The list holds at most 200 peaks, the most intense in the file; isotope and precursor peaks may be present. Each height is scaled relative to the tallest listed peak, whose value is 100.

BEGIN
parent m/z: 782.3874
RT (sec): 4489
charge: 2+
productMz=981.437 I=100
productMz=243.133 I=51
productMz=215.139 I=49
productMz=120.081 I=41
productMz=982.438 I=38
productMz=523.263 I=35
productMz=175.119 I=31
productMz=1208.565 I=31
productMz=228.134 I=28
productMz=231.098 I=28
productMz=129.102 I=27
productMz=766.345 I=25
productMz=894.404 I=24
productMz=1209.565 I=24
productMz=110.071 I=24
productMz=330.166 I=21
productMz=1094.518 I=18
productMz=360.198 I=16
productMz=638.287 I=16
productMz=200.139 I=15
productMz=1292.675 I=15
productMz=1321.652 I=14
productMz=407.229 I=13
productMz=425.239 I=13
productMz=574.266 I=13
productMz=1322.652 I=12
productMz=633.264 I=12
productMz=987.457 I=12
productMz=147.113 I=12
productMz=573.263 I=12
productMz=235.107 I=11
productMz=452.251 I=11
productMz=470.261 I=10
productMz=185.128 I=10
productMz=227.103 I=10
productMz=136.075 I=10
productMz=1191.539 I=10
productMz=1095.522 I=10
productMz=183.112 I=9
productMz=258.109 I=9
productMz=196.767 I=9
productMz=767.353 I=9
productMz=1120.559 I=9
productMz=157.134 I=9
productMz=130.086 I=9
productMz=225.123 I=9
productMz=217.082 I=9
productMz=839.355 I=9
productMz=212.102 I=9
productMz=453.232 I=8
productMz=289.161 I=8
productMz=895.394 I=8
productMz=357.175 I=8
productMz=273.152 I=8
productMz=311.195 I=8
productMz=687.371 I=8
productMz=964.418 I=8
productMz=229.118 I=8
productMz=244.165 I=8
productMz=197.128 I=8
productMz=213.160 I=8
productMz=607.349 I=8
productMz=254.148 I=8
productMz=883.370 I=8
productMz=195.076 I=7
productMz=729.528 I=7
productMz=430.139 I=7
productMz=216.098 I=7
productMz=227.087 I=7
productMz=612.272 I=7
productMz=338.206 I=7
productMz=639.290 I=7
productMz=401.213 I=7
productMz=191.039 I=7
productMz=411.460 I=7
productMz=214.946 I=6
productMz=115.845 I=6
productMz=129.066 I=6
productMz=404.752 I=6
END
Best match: ELLNLSQQDYANR
Reliability: 0.90
Formula: C66H106N20O24
Matched intensity: 56%
Bond coverage: 11 of 12
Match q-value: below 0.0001
Assignments:
* 136.075 = immonium Y
* 175.119 = y1
* 200.139 = int(LN-28)
* 215.139 = a2
* 216.098 = int(SQ)
* 225.123 = b2-18
* 228.134 = int(LN)
* 235.107 = int(YA)
* 243.133 = b2
* 289.161 = y2
* 338.206 = b3-18
* 360.198 = y3
* 452.251 = b4-18
* 453.232 = b4-17
* 470.261 = b4
* 523.263 = y4
* 638.287 = y5
* 639.290 = y5 13C
* 766.345 = y6
* 767.353 = y6 13C
* 894.404 = y7
* 964.418 = y8-17
* 981.437 = y8
* 982.438 = y8 13C
* 1094.518 = y9
* 1095.522 = y9 13C
* 1191.539 = y10-17
* 1208.565 = y10
* 1209.565 = y10 13C
* 1321.652 = y11
* 1322.652 = y11 13C

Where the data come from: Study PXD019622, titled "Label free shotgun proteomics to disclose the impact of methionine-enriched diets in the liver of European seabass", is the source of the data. Taxonomy: Dicentrarchus labrax. The sample: material: liver; time: 85 days of feeding. Proteolysis: trypsin. The mass spectrometer was Q Exactive.